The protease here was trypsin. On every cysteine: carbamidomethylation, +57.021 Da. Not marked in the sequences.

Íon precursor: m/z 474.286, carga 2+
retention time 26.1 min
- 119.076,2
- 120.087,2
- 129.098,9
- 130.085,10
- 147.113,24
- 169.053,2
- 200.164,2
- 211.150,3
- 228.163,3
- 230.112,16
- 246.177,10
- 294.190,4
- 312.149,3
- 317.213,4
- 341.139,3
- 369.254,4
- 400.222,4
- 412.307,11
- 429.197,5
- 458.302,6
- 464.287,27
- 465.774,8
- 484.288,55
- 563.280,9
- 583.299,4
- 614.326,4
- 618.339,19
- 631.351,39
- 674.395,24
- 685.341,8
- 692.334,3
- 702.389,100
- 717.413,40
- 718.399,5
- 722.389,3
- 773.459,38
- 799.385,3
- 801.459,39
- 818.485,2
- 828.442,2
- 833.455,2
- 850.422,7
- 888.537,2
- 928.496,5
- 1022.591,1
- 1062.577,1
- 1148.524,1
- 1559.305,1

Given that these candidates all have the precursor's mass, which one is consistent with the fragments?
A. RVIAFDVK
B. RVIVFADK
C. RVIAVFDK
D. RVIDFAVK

Answer: D

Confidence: 0.99
Peak assignments: 130.085 y1-NH3; 147.113 y1; 246.177 y2; 317.213 y3; 369.254 b3; 464.287 y4; 465.774 precursor-NH3++; 484.288 b4; 614.326 b5-NH3; 631.351 b5; 674.395 y6-H2O; 702.389 b6; 773.459 y7-H2O; 801.459 b7